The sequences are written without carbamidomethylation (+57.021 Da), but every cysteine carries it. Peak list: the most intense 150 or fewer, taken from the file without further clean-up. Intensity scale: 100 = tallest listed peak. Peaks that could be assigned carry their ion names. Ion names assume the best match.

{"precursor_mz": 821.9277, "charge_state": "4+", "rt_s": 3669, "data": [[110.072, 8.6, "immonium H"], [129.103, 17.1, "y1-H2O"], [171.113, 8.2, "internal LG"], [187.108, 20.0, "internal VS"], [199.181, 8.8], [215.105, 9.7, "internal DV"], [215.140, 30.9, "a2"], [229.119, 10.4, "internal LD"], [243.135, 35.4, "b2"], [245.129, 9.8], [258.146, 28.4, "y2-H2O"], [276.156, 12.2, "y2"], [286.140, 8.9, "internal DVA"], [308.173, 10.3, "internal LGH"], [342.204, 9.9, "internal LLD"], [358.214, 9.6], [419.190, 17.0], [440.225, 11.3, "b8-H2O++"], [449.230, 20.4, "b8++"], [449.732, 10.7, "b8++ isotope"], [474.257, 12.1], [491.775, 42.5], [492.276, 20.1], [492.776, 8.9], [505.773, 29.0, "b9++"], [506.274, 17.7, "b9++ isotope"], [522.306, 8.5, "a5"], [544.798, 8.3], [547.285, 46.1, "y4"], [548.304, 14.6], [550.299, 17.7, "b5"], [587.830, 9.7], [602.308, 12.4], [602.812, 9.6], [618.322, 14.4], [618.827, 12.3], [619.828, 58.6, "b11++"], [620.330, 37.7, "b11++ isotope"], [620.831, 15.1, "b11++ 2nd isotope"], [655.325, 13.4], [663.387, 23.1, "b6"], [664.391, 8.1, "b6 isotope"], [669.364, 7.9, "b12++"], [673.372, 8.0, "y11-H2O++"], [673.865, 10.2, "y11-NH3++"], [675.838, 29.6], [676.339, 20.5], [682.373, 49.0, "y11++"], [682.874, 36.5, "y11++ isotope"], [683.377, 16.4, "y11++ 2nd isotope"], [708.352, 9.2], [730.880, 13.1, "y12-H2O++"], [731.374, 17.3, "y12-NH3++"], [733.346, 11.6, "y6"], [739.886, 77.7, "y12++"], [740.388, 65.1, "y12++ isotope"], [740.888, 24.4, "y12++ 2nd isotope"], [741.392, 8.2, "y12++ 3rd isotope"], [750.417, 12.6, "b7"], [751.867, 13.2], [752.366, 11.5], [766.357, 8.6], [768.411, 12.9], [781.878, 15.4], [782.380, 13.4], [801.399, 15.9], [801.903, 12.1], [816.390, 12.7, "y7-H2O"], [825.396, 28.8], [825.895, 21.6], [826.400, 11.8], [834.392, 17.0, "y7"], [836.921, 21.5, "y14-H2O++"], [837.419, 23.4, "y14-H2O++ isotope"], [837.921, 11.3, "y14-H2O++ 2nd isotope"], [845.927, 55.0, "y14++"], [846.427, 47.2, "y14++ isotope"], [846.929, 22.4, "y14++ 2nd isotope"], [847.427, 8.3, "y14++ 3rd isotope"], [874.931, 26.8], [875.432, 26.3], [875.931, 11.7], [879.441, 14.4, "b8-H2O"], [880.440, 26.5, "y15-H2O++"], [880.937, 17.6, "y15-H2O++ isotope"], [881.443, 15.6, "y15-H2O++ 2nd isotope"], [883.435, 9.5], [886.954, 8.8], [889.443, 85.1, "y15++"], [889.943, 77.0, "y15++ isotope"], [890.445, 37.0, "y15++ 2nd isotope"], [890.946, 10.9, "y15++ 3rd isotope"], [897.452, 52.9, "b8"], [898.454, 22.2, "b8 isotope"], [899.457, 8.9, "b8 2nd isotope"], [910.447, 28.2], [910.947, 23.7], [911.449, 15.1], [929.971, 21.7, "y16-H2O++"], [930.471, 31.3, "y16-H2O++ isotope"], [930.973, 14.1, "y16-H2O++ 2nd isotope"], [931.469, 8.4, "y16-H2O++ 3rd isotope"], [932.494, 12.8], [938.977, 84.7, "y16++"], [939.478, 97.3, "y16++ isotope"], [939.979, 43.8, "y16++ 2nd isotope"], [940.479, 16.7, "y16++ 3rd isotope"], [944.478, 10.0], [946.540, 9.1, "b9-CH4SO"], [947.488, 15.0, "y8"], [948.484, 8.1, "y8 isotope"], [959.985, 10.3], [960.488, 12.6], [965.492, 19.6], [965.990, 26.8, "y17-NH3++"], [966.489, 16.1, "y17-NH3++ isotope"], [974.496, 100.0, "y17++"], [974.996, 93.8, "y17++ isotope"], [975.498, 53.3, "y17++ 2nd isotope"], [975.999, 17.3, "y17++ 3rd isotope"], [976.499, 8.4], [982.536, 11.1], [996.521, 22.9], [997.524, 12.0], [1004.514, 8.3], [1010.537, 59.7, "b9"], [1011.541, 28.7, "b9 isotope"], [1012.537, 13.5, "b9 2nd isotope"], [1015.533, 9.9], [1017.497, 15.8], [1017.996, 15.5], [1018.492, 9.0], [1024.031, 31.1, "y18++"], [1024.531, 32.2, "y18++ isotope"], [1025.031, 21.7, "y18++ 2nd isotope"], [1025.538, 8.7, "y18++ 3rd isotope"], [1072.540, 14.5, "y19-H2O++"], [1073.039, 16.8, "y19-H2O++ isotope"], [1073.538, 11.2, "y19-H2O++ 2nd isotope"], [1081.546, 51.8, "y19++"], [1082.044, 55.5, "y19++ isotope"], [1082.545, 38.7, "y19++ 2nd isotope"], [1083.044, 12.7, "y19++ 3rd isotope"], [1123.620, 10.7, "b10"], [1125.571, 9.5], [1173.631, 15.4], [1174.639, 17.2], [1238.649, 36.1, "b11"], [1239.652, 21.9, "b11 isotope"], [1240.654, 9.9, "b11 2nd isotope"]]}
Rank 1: LELGHLSM(+15.99)LLDVAVSPDDRFILTADRDEK 0.99
Modifications: oxidation on M8 | Formula: C143H234N38O48S | Monoisotopic mass: 3283.6758 Da | Precursor mass error: +1.8 ppm | Bond coverage: 19 of 28 | Protein match: tRNA (guanine-N(7)-)-methyltransferase non-catalytic subunit WDR4 (WDR4, P57081) | Protein positions: 140-168 | Residues the ladder does not order: L1-E2, L3-H5, P16-D17, R19-I21, A24-D25, R26-D27, E28-K29

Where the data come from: Species sampled: Homo sapiens. Peptides were produced with trypsin as the protease. The fragments were produced by HCD.